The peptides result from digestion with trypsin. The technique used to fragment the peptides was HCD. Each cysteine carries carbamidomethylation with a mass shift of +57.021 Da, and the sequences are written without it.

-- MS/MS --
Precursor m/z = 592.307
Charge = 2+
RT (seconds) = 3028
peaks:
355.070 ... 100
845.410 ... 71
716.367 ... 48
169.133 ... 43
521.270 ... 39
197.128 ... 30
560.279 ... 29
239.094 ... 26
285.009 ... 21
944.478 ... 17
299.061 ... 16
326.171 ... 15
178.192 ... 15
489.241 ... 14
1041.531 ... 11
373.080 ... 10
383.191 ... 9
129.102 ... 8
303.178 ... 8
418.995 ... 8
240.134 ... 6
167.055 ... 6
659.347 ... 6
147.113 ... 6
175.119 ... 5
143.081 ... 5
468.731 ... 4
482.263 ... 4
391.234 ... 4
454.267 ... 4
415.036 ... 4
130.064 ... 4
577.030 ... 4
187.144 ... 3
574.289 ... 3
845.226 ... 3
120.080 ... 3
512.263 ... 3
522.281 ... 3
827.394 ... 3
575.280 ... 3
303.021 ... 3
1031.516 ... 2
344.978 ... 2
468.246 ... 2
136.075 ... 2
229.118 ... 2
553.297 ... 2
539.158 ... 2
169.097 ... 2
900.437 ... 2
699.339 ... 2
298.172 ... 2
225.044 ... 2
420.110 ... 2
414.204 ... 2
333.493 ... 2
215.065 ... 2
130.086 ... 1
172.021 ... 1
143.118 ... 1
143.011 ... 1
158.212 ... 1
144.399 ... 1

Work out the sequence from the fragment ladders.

Precursor: m/z 592.307; charge: 2+; neutral mass: 1182.599 Da.

In the y series, reading runs from the C-terminus and begins at water plus a proton (19.018):
y1 175.119: +156.101 = R
y2 303.178: +128.059 = Q
y ion 489.241: +186.063 = a gap consistent with W, or A + D, or E + G
y ion 560.279: +71.038 = A
y ion 659.347: +99.068 = V
y ion 716.367: +57.020 = G
y ion 845.410: +129.043 = E
y ion 944.478: +99.068 = V
y ion 1041.531: +97.053 = P
Step from the final y ion to the whole peptide (MH+): 142.08 = perhaps A + A

With a proton (1.007) as the starting point, the b ladder from the N-terminus reads:
b2 143.081: +142.074 = perhaps A + A
b3 240.134: +97.053 = P
b5 468.246: +228.112 = a gap consistent with D + L/I, or E + V, or M + P

So far the sequence reads <142.074>PVEGVA<186.063>QR, with masses in place of the unread parts.

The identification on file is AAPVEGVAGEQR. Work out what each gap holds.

142.074: AA, 142.074 by calculation
186.063: GE, 186.064 by calculation
The peptide's calculated mass is 1182.599 Da.

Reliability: firm, 99%
Ion assignments: y1 +R 175.119, y2 +Q 303.178, y4 +GE 489.241, y5 +A 560.279, y6 +V 659.347, y7 +G 716.367, y8 +E 845.410, y9 +V 944.478, y10 +P 1041.531, y10^2 521.270, b2 +AA 143.081, b3 +P 240.134, b5 +VE 468.246, y3-H2O 414.204, y7-NH3 699.339, y8-H2O 827.394, y10-H2O^2 512.263, internal AP 169.097, internal PV-CO 169.133, internal PV 197.128, internal VE 229.118, internal PVE 326.171, internal PVEG 383.191, internal PVEGV 482.263, internal PVEGVA 553.297